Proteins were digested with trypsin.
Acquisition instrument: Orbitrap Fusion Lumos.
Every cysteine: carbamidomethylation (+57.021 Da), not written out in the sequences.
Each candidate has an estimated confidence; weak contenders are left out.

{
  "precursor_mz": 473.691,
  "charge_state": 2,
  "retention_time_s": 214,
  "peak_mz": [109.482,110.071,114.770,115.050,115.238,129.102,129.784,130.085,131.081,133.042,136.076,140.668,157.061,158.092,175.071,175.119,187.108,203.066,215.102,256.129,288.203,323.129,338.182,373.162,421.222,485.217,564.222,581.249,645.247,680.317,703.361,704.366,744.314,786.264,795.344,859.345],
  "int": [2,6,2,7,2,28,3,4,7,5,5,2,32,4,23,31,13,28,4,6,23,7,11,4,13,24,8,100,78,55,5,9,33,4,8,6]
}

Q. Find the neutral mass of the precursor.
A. By the relation M = (m/z − 1.00728) × 2, M is 945.367 Da.

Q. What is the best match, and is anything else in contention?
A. SDVCM[Oxidation]YR
Reliability: 99%

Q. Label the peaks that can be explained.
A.
- y1 +R, 175.119
- y2 +Y, 338.182
- y3 +M[Oxidation], 485.217
- y4 +C, 645.247
- y4^2, 323.129
- y5 +V, 744.314
- y6 +D, 859.345
- b2 +SD, 203.066
- y1-17, 158.092
- y3-64, 421.222
- y4-64, 581.249
- y5-64, 680.317
- y6-64, 795.344
- a2, 175.071
- int(DV-28), 187.108
- int(DV), 215.102
- Imm-C(cam), 133.042
- Imm-Y, 136.076

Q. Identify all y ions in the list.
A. y1, y2, y3, y4, y5 and y6.

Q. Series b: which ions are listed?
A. b2.

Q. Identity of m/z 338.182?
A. Peak m/z 338.182 -> y2: the last 2 residues (YR), charge 1+.

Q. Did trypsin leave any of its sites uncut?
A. None.